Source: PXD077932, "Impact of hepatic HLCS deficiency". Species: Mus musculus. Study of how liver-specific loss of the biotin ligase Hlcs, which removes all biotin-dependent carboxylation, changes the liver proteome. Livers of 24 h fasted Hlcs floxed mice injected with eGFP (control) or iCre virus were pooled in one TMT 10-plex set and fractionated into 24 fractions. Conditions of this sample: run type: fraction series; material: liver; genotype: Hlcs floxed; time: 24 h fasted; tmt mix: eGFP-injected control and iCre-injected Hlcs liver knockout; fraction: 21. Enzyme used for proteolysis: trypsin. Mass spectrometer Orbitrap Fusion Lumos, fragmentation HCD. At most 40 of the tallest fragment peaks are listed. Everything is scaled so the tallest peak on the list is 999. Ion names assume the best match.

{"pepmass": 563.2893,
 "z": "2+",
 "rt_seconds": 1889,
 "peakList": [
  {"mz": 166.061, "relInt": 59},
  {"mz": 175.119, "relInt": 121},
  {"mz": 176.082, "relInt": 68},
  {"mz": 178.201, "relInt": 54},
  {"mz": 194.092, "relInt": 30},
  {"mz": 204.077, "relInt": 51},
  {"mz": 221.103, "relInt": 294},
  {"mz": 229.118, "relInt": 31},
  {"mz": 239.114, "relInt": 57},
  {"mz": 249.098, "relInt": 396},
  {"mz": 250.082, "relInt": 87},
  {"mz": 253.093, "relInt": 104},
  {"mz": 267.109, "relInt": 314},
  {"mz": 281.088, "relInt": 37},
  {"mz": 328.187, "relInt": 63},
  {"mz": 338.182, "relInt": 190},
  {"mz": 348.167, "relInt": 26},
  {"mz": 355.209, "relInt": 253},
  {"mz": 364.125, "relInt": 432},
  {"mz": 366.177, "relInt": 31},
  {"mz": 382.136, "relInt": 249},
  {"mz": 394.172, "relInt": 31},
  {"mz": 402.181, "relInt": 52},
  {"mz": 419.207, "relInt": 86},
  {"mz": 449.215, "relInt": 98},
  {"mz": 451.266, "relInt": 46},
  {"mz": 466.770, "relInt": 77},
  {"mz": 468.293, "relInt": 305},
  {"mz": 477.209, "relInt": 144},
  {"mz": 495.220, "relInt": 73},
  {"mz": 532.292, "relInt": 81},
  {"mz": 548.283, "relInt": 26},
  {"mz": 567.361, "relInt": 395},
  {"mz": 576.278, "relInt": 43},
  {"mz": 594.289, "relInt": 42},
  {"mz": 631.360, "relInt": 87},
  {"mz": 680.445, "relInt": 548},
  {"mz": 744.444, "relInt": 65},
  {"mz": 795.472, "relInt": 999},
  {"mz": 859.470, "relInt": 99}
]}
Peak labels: {"y7-CH4SO": 795.472, "y6-CH4SO": 680.445, "b3-H2O": 364.125, "b2-H2O": 249.098, "y5-CH4SO": 567.361, "b2": 267.109, "y4-CH4SO": 468.293, "y3-CH4SO": 355.209, "b3": 382.136, "b4-H2O": 477.209, "y1": 175.119, "y7": 859.470, "y5": 631.360, "y3": 419.207, "y4": 532.292, "b4": 495.220, "y6": 744.444, "int. DLV": 328.187, "a2": 239.114, "y3-NH3": 402.181, "b5-H2O": 576.278, "b5": 594.289, "int. HDL": 366.177}
Ranking: {"EHDLVLPM(+15.99)R": "fairly high", "EHDLVLP(+15.99)MR": "very low"}
Formula: C48H80N14O15S; Mass error: -0.7 ppm; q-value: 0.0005; Organism: Mus musculus; Residues the ladder does not order: E1-H2, P7-M8